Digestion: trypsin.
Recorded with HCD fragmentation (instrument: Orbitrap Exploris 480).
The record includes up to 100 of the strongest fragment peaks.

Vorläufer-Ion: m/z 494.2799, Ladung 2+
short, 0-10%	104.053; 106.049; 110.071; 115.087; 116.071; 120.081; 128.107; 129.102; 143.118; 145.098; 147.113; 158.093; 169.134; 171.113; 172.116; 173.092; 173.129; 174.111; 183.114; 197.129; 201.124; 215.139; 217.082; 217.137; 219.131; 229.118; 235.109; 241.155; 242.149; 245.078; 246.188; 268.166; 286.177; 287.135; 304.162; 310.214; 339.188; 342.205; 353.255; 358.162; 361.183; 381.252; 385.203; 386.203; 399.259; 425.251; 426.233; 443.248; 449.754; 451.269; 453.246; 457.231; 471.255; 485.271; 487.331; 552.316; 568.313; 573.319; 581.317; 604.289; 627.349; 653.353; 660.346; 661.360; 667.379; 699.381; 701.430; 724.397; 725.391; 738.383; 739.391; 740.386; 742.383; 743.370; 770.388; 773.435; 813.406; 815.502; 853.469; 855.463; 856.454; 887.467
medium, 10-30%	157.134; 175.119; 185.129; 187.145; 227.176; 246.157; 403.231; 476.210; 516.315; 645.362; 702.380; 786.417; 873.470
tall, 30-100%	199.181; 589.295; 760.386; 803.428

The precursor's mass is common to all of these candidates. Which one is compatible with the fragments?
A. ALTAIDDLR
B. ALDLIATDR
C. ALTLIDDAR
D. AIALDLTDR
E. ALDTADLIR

C - ALTLIDDAR.

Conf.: firm
Fragment annotation: 589.295 -> y5, 803.428 -> y7, 157.134 -> a2, 246.157 -> y2, 702.380 -> y6, 175.119 -> y1, 185.129 -> b2, 476.210 -> y4, 286.177 -> b3, 268.166 -> b3-H2O, 361.183 -> y3, 342.205 -> int(LID), 381.252 -> b4-H2O, 485.271 -> p-H2O²⁺, 449.754 -> y8-H2O²⁺, 457.231 -> int(LIDD), 158.093 -> y1-NH3, 443.248 -> int(TLID), 399.259 -> b4